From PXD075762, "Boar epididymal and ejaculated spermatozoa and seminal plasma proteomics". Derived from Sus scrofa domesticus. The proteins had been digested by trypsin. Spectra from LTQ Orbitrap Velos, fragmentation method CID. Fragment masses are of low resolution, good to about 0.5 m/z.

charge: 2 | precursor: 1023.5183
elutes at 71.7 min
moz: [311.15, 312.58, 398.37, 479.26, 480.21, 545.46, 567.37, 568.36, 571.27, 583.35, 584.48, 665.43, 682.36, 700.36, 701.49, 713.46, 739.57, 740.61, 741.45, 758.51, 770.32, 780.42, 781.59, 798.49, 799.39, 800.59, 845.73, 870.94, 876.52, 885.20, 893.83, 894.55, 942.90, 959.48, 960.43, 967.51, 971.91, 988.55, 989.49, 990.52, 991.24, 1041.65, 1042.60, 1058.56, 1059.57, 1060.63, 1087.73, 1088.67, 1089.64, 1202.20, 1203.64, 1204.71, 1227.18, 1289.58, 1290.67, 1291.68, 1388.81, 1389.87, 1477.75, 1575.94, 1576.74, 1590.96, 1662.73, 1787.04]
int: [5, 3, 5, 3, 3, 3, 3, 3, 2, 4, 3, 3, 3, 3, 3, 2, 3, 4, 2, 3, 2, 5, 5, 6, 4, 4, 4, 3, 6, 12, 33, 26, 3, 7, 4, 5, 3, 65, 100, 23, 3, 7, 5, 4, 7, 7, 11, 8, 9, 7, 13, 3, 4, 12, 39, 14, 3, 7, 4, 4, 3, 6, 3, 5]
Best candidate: LFPVNSVSDVPNW[+31.9898]SSPLR (less likely, 35%)
Peak labels:
b5: 571.27
b7-H2O: 739.57
y16++: 893.83
b9: 959.48
b9 isotope: 960.43
y8: 988.55
b10-NH3: 1041.65
b10-NH3 isotope: 1042.60
b10: 1058.56
y9: 1087.73
y9 isotope: 1088.67
y11: 1289.58
y12: 1388.81